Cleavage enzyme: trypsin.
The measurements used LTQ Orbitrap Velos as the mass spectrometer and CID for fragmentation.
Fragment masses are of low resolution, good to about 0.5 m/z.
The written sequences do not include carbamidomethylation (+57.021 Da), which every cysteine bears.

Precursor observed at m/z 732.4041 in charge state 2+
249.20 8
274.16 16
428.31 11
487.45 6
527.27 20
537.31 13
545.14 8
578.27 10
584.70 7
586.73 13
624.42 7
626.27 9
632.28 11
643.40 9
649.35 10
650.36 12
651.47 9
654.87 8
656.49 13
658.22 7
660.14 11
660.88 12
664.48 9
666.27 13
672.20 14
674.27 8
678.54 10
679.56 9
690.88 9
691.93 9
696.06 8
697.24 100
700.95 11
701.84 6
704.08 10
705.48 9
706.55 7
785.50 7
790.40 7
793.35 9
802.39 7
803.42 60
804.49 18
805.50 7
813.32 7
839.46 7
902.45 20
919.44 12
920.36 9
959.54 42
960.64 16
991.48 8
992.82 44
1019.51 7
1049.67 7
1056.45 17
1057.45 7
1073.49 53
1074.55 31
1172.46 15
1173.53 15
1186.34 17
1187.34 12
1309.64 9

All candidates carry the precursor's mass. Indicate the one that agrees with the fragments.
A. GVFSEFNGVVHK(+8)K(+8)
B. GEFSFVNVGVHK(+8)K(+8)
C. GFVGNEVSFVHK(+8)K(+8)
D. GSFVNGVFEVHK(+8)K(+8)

Option: D; peptide: GSFVNGVFEVHK(+8)K(+8). Matching b and y ions: 9 for A, 7 for B, 8 for C and 16 for D.

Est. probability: 99%
Fragment matches:
803.42 → y6
1073.49 → y9
959.54 → y8
1074.55 → y9+i
902.45 → y7
527.27 → y4
804.49 → y6+i
1056.45 → y9-NH3
960.64 → y8+i
274.16 → y2-NH3 or b3-H2O
1173.53 → b11
1172.46 → y10
586.73 → y10(2+)
537.31 → y9(2+)
919.44 → b9-H2O
428.31 → y3
704.08 → y12(2+)
1309.64 → b12
545.14 → b6-NH3
785.50 → y6-H2O
790.40 → b8-H2O
1019.51 → b10-NH3
1057.45 → y9-NH3+i